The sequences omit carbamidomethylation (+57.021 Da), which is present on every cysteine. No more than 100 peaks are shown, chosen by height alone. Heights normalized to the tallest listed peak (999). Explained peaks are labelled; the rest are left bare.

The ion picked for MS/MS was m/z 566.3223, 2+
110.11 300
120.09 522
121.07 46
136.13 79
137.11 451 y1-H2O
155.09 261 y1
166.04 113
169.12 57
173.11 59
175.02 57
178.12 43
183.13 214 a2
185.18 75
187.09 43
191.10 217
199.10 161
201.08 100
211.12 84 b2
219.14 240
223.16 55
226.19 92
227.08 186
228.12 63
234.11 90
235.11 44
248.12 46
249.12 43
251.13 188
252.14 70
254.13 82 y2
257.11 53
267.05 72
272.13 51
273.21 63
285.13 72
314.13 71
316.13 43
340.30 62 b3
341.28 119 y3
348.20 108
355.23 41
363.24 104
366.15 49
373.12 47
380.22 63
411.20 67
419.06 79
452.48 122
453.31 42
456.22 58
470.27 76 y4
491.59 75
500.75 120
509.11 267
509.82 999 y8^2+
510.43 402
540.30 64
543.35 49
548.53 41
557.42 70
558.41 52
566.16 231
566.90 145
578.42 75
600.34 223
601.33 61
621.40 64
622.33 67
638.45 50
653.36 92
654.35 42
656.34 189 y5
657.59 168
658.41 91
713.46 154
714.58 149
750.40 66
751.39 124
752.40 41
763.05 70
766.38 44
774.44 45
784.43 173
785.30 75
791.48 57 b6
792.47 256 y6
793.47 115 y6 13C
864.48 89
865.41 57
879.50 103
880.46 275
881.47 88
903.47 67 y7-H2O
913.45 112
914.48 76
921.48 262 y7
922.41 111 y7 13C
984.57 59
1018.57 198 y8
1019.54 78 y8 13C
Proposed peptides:
  LPEK[Label:13C(6)15N(2)]WESVK[Label:13C(6)15N(2)]: 0.99
Mods: a heavy SILAC label on K4 and a heavy SILAC label on K9 | Theoretical neutral mass: 1130.6307 Da | Error: -0.5 ppm | Explained intensity: 30% | Cleavages seen: 8 of 8 | Protein match: Ribosomal L1 domain-containing protein 1 (RSL1D1, O76021) | Protein positions: 241-249 | Organism: Homo sapiens | Measured neutral mass: 1130.630 Da | Order taken from the database: none

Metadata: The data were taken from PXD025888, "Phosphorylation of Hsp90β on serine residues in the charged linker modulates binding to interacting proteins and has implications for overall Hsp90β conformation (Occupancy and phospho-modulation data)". Species of origin: Homo sapiens. The spectra were recorded on Orbitrap Fusion. MS2 resolution: low (0.5 m/z tolerance).